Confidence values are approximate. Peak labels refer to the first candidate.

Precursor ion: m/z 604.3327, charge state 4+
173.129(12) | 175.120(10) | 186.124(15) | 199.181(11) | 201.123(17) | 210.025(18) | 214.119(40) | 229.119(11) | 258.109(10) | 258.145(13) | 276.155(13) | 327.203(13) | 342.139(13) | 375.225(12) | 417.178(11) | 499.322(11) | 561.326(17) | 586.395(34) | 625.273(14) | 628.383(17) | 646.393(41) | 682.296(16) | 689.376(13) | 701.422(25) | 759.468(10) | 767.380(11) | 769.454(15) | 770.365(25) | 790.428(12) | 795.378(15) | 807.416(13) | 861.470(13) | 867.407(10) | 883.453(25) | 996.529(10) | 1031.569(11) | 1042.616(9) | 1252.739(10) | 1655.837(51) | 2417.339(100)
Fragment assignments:
276.155 → y2 +EK
375.225 → y3 +V
561.326 → y5 +SV
689.376 → y6 +Q
790.428 → y7 +T
861.470 → y8 +A
1031.569 → y10 +GI
1655.837 → y16
186.124 → b2 +GK
499.322 → b5 +TVL
646.393 → b6 +F
759.468 → b7 +L
258.145 → y2-H2O
628.383 → b6-H2O
1042.616 → b10-H2O
417.178 → internal PGFD
625.273 → internal PGFDHA
Potential peptides:
1. GKTVLFLPGFDHAGIATQSVVEK	very high, 99%
Mods: none; Calculated mass: 2413.3005 Da; Mass error: +0.5 ppm; Explained intensity: 38%; Bonds covered: 11 of 22; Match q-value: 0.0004; From protein: Valine--tRNA ligase, mitochondrial (VAS1, P07806); Location: 218-240; Precursor neutral mass: 2413.302 Da

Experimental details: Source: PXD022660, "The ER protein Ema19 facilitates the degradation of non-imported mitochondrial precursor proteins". Species in the dataset: Chlamydomonas reinhardtii and Saccharomyces cerevisiae. The peptides come from proteins digested with trypsin. The mass spectrometer used for acquisition was Q Exactive HF. Fragment peaks have been charge-reduced to 1+ wherever their charge could be determined.